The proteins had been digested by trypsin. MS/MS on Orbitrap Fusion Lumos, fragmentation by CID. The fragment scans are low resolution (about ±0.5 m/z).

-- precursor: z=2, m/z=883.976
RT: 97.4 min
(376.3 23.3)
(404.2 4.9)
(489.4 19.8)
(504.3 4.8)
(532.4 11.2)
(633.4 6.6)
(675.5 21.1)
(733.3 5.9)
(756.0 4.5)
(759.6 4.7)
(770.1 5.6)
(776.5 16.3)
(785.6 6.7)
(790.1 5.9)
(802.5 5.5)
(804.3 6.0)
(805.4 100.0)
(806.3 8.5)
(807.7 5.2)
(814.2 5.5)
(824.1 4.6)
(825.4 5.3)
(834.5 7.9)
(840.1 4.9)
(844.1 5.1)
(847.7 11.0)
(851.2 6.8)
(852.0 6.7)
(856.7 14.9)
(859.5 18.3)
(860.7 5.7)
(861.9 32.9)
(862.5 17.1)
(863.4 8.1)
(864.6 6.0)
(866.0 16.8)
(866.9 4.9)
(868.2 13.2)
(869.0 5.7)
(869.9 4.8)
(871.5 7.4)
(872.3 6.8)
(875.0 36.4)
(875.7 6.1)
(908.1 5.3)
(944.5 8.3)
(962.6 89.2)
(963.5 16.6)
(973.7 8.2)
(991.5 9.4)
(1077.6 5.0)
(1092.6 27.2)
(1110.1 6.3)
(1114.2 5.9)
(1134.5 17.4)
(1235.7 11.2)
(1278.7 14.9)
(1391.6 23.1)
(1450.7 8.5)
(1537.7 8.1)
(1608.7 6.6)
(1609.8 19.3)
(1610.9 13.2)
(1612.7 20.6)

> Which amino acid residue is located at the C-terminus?
Lysine [K].

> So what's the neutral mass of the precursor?
Neutral mass = 2 × (m/z − 1.00728) = 1765.937 Da.

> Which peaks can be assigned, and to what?
489.4 (y2+ +LK(tmt)) | 675.5 (y3+ +W) | 776.5 (y4+ +T) | 962.6 (y5+ +W) | 1077.6 (y6+ +D) | 1134.5 (y7+ +G) | 1235.7 (y8+ +T) | 1450.7 (y10+ +SQ) | 404.2 (b2+ +(tmt)-SS) | 532.4 (b3+ +Q) | 633.4 (b4+ +T) | 805.4 (b6+ +GD) | 991.5 (b7+ +W) | 1092.6 (b8+ +T) | 1278.7 (b9+ +W) | 1391.6 (b10+ +L) | 944.5 (y5-H2O+) | 504.3 (a3+) | 376.3 (y1+ or a2+) | 875.0 (prec-H2O++) | 806.3 (b6+ isotope) | 963.5 (y5+ isotope)

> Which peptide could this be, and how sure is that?
* (tmt)-SSQTGDWTWLK(tmt) | secure